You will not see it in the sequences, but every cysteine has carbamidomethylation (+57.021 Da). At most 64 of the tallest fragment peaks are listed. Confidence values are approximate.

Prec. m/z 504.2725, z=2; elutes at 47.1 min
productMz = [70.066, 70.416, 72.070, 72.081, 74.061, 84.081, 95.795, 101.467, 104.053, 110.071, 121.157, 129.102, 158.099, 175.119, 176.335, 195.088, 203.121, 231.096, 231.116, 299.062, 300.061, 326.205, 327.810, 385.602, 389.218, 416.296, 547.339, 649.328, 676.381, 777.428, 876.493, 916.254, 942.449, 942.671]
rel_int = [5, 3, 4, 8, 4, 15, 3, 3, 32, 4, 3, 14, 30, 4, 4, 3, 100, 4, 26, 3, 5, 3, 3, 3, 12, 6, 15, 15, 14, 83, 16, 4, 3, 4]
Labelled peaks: 416.296 is y(3)+ | 547.339 is y(4)+ | 676.381 is y(5)+ | 777.428 is y(6)+ | 389.218 is y(6)++ | 876.493 is y(7)+ | 231.116 is b(2)+ | 129.102 is y(1)-H2O+ | 203.121 is a(2)+ | 231.096 is int. TE | 72.081 is immonium V | 74.061 is immonium T | 84.081 is immonium K-NH3 | 104.053 is immonium M
Proposed sequence: MVTEMIRK [confident, 99%]
Molecular formula: C42H78N12O12S2 | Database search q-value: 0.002

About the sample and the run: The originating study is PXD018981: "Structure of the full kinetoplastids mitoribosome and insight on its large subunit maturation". Species in the dataset: Leishmania tarentolae and Trypanosoma cruzi cruzi. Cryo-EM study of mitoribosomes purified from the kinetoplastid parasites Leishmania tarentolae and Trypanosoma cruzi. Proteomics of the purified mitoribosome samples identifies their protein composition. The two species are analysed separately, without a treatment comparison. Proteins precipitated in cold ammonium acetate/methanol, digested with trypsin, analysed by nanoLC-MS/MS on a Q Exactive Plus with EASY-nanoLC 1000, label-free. Proteolysis: trypsin.